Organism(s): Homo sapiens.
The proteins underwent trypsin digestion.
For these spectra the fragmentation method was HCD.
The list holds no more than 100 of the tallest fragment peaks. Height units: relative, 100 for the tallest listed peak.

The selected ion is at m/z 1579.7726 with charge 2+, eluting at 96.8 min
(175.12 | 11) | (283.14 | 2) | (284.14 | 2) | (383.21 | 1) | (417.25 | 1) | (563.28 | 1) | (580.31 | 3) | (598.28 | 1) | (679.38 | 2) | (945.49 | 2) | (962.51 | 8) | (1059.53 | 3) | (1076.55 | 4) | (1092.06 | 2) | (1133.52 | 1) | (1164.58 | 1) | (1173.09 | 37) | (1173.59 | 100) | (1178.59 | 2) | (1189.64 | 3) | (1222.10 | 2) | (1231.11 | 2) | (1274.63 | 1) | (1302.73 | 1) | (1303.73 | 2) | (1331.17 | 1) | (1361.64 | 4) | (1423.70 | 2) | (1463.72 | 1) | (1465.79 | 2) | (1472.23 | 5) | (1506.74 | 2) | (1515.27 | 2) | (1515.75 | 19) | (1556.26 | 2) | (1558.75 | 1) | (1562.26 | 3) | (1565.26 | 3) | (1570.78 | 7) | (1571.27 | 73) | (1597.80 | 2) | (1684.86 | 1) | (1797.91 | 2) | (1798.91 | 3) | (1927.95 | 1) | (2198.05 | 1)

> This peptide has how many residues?
It contains 26 residues.

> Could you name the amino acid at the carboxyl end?
Arginine (R)

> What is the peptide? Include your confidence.
1) ESPGQLSDYRVENSMYIINPWVYLER - high, 99%

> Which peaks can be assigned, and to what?
175.12 = y1; 283.14 = int. PGQ; 284.14 = int. PW; 383.21 = int. PWV; 417.25 = y3; 563.28 = y4-17; 580.31 = y4; 598.28 = int. PGQLSD; 679.38 = y5; 945.49 = y7-17; 962.51 = y7; 1059.53 = y8-17; 1076.55 = y8; 1133.52 = b10; 1164.58 = y18-17^2; 1173.09 = y18^2; 1173.59 = y18^2 M+1; 1189.64 = y9; 1222.10 = y19-17^2; 1302.73 = y10; 1303.73 = y10 M+1; 1361.64 = b12; 1465.79 = y11; 1506.74 = y25-17^2; 1570.78 = parent-18^2; 1571.27 = parent-17^2; 1797.91 = y14; 1798.91 = y14 M+1

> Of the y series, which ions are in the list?
y1, y3, y4, y5, y7, y8, y9, y10, y11, y14 and y18.

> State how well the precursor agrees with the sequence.
A theoretical m/z of 1579.7662 puts the error at +4.0 ppm.